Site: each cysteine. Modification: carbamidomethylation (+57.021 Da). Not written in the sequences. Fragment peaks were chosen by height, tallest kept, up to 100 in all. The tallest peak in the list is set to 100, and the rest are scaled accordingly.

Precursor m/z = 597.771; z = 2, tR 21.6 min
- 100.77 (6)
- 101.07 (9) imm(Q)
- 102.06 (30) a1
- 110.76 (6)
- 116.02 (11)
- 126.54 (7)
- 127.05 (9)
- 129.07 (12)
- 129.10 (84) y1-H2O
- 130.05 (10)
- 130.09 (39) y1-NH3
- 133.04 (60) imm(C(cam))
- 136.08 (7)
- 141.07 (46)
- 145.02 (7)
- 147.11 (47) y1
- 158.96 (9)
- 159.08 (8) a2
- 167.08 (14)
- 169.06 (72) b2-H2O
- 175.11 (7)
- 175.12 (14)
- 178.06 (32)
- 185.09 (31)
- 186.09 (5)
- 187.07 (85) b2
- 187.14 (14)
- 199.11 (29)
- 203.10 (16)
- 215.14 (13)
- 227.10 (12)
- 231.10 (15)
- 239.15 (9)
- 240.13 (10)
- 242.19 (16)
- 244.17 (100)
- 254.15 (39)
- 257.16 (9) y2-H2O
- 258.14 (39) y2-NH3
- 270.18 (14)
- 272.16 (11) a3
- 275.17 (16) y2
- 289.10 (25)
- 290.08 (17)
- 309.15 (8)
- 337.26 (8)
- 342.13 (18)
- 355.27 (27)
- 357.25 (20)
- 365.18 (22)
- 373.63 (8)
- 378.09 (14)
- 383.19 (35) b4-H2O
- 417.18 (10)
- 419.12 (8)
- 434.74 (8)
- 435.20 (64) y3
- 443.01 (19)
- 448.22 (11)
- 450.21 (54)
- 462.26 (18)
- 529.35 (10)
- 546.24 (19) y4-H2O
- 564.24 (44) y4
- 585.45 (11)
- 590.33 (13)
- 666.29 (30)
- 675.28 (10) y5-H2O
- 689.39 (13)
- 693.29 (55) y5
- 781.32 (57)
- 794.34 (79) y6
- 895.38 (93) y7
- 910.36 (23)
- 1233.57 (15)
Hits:
1. EGLTTEECQK	near certain
Elemental formula: C47H79N13O21S
Matched intensity: 48%
Bond coverage: 8 of 9
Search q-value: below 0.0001
Another precursor seems to contribute: CGCEVQTVSR [z=2] - y1 175.12, b3 378.09, y4 462.26, y5 590.33, y6 689.39

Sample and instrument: Conditions of this sample: material: cell pellet. Protein digestion was performed with trypsin. Instrument: Q Exactive.